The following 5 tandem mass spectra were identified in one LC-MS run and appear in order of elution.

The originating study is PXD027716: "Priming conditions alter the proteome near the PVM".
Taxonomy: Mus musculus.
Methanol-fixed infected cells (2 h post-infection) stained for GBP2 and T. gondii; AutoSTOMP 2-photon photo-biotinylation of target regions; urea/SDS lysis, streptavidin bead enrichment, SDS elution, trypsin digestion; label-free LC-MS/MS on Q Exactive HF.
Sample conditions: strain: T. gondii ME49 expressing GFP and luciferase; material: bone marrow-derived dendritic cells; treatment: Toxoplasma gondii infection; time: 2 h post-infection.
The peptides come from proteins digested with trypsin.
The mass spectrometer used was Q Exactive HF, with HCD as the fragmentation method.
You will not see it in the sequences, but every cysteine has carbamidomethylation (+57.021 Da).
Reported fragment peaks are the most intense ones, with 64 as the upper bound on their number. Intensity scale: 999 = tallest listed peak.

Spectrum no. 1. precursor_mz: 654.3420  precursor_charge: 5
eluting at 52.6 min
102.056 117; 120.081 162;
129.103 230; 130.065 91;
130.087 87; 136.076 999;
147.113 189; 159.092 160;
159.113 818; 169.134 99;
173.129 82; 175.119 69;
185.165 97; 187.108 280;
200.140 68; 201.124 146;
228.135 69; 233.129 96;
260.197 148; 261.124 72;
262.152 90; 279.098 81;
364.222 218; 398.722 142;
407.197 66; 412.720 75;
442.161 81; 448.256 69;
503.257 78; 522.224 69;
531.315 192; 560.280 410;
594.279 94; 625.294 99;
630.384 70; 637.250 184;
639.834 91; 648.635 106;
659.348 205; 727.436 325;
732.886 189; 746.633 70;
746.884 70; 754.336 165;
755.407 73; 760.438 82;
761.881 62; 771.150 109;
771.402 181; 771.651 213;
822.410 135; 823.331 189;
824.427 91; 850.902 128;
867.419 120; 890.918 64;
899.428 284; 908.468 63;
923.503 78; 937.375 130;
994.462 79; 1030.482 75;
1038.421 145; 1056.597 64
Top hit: SVVLM(+15.99)SHLGRPDGVPM(+15.99)PDKYSLEPVAAELK
Chance of being right: 90%
Modified residues: oxidation on M5 and oxidation on M16
Matched intensity: 41%
Protein match: Phosphoglycerate kinase 1 (Pgk1, P09411)
Position in protein: 57-86
Observed mass: 3266.674 Da
Interpreted peaks:
ion	m/z
y1	147.11
y2	260.20
y5	531.32
y6	630.38
y7	727.44
y7 2+	364.22
y10	1056.60
b2	187.11
b14 2+	732.89
y1-H2O	129.10
y1-NH3	130.09
a2	159.11
imm E	102.06
imm Y	136.08
Another precursor seems to contribute: YPIEHGIITNWDDMEK/3 at m/z 654.31, with b2 261.12, y3 407.20, y4 522.22, y5 637.25, y6 823.33, b8 923.50, y7 937.38, y8 1038.42

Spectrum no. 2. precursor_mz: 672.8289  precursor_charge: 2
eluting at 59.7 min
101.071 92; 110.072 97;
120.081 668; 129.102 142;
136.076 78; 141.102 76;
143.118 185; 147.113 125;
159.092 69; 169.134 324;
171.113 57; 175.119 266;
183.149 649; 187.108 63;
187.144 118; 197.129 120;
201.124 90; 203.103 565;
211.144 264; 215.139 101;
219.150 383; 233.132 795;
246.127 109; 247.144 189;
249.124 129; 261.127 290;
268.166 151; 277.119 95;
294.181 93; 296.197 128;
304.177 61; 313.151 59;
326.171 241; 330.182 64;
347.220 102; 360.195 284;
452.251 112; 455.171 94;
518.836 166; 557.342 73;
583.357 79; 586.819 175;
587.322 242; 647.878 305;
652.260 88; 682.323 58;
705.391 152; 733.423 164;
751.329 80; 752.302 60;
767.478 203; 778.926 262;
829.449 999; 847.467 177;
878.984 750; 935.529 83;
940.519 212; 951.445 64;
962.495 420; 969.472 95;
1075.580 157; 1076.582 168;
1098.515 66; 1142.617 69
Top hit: EFVSTVMEQFK
Chance of being right: 90%
Modified residues: none
Matched intensity: 12%
Observed mass: 1343.643 Da
Interpreted peaks:
ion	m/z
y1	147.11
y2	294.18
y5	682.32
y8	969.47
b2	277.12
y1-H2O	129.10
a2	249.12
imm Q	101.07
imm F	120.08
Another precursor seems to contribute: GLPLDGGPALSAFK/2 at m/z 671.87, with b2 171.11, b3 268.17, y4 452.25, y7 733.42, y9 847.47, y10 962.50, y11 1075.58

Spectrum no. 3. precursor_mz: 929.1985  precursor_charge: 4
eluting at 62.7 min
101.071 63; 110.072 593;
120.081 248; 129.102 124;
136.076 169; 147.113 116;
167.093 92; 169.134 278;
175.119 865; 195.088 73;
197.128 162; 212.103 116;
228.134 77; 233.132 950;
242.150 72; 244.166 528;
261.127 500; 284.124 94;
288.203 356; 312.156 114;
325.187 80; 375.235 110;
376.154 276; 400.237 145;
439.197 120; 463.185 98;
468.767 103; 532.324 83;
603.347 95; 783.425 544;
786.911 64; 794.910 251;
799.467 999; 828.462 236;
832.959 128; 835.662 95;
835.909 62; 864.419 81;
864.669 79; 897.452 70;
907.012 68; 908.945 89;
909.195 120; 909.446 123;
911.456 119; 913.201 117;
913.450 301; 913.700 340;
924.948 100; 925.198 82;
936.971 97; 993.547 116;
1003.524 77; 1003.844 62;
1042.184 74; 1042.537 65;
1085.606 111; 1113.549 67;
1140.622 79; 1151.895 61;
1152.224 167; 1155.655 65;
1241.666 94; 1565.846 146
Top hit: M(+15.99)LDSGADYLHLDVM(+15.99)DGHFVPNITFGHPVVESLR
Chance of being right: 99%
Modified residues: oxidation on M1 and oxidation on M14
Matched intensity: 72%
Protein match: Ribulose-phosphate 3-epimerase (Rpe, Q8VEE0)
Position in protein: 26-58
Observed mass: 3712.765 Da
Interpreted peaks:
ion	m/z
y1	175.12
y2	288.20
y3	375.24
y5	603.35
y7	799.47
y7 2+	400.24
y8 2+	468.77
y9	993.55
y10	1140.62
y11	1241.67
y14	1565.85
y14 2+	783.43
y15 2+	832.96
y24 3+	911.46
y30 3+	1113.55
y31 3+	1151.90
b2	261.13
b3	376.15
b4	463.19
b2-CH4SO	197.13
b3-CH4SO	312.16
a2	233.13
parent-CH4SO 4+	913.20
parent-NH3 4+	924.95
internal-GH-CO	167.09
internal-GH	195.09
internal-PN	212.10
internal-NI	228.13
internal-PNI	325.19
imm H	110.07
imm F	120.08
imm Y	136.08
parent-CH4SO 4+ iso1	913.45
parent-CH4SO 4+ iso2	913.70
parent-NH3 4+ iso1	925.20
y31 3+ iso1	1152.22

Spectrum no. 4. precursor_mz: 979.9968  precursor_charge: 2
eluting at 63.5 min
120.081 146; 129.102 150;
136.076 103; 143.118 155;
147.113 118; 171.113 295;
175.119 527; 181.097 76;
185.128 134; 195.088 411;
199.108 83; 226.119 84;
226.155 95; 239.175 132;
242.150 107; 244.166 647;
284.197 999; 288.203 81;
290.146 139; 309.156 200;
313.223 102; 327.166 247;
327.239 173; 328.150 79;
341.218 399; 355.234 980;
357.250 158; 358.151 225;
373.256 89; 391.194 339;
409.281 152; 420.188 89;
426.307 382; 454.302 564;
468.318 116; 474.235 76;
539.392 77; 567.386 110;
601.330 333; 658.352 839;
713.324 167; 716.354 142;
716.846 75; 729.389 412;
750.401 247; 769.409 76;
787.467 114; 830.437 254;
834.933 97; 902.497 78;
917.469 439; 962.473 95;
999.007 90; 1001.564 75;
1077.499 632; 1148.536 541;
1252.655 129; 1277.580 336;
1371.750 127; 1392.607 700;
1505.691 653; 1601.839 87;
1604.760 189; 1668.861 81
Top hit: GILAVLDEACSTAGPITDR
Chance of being right: 99%
Modified residues: only the fixed ones
Matched intensity: 66%
Protein match: Unconventional myosin-Ig (Myo1g, Q5SUA5)
Position in protein: 469-487
Observed mass: 1957.979 Da
Interpreted peaks:
ion	m/z
y1	175.12
y2	290.15
y3	391.19
y5	601.33
y6	658.35
y7	729.39
y8	830.44
y9	917.47
y10	1077.50
y11	1148.54
y12	1277.58
y13	1392.61
y14	1505.69
y15	1604.76
b2	171.11
b3	284.20
b4	355.23
b5	454.30
b6	567.39
a2	143.12
a4	327.24
a5	426.31
a6	539.39
internal-LA	185.13
internal-AGP	226.12
internal-TAGP	327.17
Another precursor seems to contribute: GHYTEGAELVDSVLDVVR/2 at m/z 979.99, with b2 195.09, b3 358.15, y3 373.26, y7 787.47, y8 902.50, y9 1001.56, y13 1371.75, y15 1601.84

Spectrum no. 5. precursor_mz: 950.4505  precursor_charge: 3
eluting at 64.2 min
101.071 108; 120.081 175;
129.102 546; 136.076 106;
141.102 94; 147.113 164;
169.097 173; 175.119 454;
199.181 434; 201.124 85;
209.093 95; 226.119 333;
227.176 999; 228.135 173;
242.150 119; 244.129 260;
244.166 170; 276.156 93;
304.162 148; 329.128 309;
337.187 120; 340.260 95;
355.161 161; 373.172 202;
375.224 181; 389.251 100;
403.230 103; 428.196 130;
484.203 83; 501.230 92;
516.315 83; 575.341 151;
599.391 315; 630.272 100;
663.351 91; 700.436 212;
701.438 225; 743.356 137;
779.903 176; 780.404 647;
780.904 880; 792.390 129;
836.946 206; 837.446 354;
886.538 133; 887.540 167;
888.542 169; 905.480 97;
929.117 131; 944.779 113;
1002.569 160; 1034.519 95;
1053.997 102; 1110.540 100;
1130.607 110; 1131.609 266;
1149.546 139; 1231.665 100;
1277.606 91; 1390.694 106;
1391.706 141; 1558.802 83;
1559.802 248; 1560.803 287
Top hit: DKEQELSEEDKQLQDELEM(+15.99)LVER
Chance of being right: 99%
Modified residues: oxidation on M19
Matched intensity: 28%
Protein match: 26S proteasome non-ATPase regulatory subunit 2 (Psmd2, Q8VDM4)
Position in protein: 40-62
Observed mass: 2848.330 Da
Interpreted peaks:
ion	m/z
y1	175.12
y2	304.16
y3	403.23
y4	516.32
y5	663.35
y6	792.39
y7	905.48
y8	1034.52
y9	1149.55
y10	1277.61
y11	1390.69
y17 2+	1054.00
y18 2+	1110.54
b2	244.13
b3	373.17
b4	501.23
b5	630.27
b6	743.36
b2-H2O	226.12
b3-H2O	355.16
b4-NH3	484.20
parent-CH4SO 3+	929.12
parent-NH3 3+	944.78
imm Q	101.07
y11 iso1	1391.71
Another precursor seems to contribute: LLLPACVEDSVTPITLR/2 at m/z 949.03, with b2 227.18, b3 340.26, y3 389.25, y5 599.39, y6 700.44, y8 886.54, y10 1130.61